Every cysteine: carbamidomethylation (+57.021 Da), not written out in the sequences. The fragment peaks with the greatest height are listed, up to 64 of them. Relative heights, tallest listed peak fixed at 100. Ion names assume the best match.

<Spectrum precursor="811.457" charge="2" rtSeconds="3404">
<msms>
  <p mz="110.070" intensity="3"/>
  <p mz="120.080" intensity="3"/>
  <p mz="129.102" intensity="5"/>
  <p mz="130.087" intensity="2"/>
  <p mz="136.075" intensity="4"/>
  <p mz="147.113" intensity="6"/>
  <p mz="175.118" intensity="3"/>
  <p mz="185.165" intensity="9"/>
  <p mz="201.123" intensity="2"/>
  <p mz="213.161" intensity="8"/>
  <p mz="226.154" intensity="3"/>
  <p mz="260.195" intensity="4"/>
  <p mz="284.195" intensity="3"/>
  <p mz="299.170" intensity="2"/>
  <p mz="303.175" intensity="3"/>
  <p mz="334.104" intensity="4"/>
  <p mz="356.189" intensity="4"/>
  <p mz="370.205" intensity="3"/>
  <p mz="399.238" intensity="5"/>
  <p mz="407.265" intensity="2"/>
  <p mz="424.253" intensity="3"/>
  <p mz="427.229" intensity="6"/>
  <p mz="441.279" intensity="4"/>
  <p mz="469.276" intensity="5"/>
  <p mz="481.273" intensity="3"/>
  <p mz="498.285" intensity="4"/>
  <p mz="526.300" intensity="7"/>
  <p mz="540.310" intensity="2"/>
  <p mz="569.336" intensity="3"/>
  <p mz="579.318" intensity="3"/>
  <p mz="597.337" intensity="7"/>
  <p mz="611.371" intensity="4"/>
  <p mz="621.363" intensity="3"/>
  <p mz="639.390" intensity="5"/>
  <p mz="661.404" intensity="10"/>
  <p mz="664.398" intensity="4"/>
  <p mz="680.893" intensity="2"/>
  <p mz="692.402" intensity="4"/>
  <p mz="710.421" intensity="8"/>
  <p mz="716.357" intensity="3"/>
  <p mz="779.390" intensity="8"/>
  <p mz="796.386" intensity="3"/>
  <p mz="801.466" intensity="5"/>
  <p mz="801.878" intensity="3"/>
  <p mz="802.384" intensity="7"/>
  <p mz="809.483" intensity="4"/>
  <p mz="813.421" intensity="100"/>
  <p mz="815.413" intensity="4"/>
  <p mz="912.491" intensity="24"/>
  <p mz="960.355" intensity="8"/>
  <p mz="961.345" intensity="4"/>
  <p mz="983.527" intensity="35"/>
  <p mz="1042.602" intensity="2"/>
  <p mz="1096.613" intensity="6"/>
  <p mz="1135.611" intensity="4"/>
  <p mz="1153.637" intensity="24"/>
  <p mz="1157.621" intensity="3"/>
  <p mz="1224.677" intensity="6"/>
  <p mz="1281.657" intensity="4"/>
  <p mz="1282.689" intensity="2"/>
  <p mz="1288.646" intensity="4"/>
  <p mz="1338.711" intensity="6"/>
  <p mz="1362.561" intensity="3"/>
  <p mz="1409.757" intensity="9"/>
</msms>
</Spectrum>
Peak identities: 813.421 [y8+], 983.527 [y10+], 1153.637 [y12+], 912.491 [y9+], 185.165 [a2+], 1409.757 [y16+], 213.161 [b2+], 710.421 [b9+], 526.300 [b7+], 1096.613 [y11+], 1338.711 [y15+], 1224.677 [y13+], 639.390 [b8+], 469.276 [b6+], 441.279 [a6+], 1135.611 [y12-H2O+], 692.402 [b9-H2O+], 809.483 [b10+], 621.363 [b8-H2O+], 716.357 [y7+], 175.118 [y1+], 796.386 [y8-NH3+], 303.175 [y2+], 284.195 [b3+], 299.170 [int GAGL]
First choice: LVAGGAGLAVPGGLGEQR
Assignment confidence: firm, 99%
Elemental formula: C70H120N22O22
Cleavages seen: 11 of 17
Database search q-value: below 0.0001
Protein match: Polycystin-2 (Pkd2, O35245)
Protein's organism: Mus musculus
Observed mass: 1620.899 Da
Residues the ladder does not order: L1-V2, G12-E16
Probably mixed in: GEM(+15.99)MDLQHGSLFLK [z=2] - 147.113 [y1+], 260.195 [y2+], 334.104 [b3+], 407.265 [y3+], 801.466 [y7+], 1042.602 [y9+]

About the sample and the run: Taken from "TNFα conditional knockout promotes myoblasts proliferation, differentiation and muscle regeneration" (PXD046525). The sample material stems from Mus musculus. The protein sample was treated with trypsin for digestion. Fragmentation: HCD; instrument: Orbitrap Exploris 480.